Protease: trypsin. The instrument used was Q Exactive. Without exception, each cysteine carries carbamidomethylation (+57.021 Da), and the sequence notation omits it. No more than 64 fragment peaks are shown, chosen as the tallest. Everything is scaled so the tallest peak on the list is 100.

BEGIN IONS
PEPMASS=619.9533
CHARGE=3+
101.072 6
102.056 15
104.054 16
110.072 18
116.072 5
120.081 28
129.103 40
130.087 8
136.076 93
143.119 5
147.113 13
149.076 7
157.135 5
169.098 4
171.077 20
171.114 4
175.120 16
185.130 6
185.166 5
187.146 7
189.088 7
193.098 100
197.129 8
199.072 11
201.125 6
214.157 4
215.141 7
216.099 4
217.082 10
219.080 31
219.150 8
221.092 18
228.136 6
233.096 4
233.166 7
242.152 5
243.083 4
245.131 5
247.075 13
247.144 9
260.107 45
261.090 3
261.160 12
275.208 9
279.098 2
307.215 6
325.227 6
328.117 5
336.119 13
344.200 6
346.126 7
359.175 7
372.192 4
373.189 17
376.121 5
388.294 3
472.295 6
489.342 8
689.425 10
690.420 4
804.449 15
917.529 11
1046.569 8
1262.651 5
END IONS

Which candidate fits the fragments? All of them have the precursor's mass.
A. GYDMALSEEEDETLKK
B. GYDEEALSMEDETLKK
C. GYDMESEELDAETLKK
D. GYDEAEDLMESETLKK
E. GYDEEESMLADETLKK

GYDMESEELDAETLKK, labeled C.

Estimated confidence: 0.99
Assignments: {"193.098": "a(2)", "136.076": "imm Y", "129.103": "y(1)-H2O", "219.080": "internal-DM-CO", "221.092": "b(2)", "104.054": "imm M", "804.449": "y(7)", "102.056": "imm E", "247.075": "internal-DM", "336.119": "b(3)", "147.113": "y(1)", "199.072": "internal-ES-H2O", "917.529": "y(8)", "689.425": "y(6)", "217.082": "internal-ES", "275.208": "y(2)", "130.087": "y(1)-NH3", "1046.569": "y(9)", "197.129": "internal-TL-H2O", "489.342": "y(4)", "346.126": "internal-ESE", "215.141": "internal-TL", "189.088": "internal-ES-CO", "187.146": "internal-TL-CO", "1262.651": "y(11)", "376.121": "internal-DME", "328.117": "internal-ESE-H2O", "233.096": "internal-ME-CO", "388.294": "y(3)", "261.090": "internal-ME", "279.098": "internal-YD"}